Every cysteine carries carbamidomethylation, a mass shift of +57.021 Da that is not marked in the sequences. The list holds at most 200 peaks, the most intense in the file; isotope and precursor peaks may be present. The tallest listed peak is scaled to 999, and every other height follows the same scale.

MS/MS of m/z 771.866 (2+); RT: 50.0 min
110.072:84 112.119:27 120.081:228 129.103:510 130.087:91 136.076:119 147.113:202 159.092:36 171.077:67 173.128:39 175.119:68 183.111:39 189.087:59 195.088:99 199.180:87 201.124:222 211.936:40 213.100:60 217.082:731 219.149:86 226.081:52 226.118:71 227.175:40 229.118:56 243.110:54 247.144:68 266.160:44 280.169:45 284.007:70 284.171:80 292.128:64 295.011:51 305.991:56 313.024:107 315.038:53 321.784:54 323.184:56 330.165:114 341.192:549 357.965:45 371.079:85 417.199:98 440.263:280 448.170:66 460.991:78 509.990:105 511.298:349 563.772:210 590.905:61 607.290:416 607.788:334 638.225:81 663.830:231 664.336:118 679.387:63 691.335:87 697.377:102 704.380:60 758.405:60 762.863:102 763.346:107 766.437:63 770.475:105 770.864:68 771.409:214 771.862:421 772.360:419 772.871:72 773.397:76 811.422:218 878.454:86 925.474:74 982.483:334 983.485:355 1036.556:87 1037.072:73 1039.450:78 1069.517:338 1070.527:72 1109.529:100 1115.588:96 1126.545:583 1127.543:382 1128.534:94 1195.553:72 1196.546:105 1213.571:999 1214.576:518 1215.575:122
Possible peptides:
  TDISGSGNNWAVGHK (very high, 99%)
PTMs: none | Formula: C65H99N21O23 | Explained intensity: 68% | Precursor neutral mass: 1541.717 Da
Peak labels: 110.072: Imm-H; 129.103: y1-H2O+; 130.087: y1-NH3+; 147.113: y1+; 159.092: Imm-W; 173.128: internal IS-CO; 183.111: internal IS-H2O; 189.087: a2+; 195.088: internal GH; 201.124: internal IS; 217.082: b2+; 229.118: internal DI; 266.160: y2-H2O+; 284.171: y2+; 323.184: y3-H2O+; 330.165: b3+; 341.192: y3+; 417.199: b4+; 440.263: y4+; 511.298: y5+; 563.772: y11++; 607.290: y12++; 607.788: y12++ isotope; 663.830: y13++; 664.336: y13++ isotope; 697.377: y6+; 762.863: precursor-H2O++; 763.346: precursor-NH3++; 811.422: y7+; 925.474: y8+; 982.483: y9+; 983.485: y9+ isotope; 1069.517: y10+; 1070.527: y10+ isotope; 1126.545: y11+; 1127.543: y11+ isotope; 1195.553: y12-H2O+; 1196.546: y12-NH3+; 1213.571: y12+; 1214.576: y12+ isotope; 1215.575: y12+ 2nd isotope

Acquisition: Biological source: Homo sapiens. MS2 fragmentation method: HCD.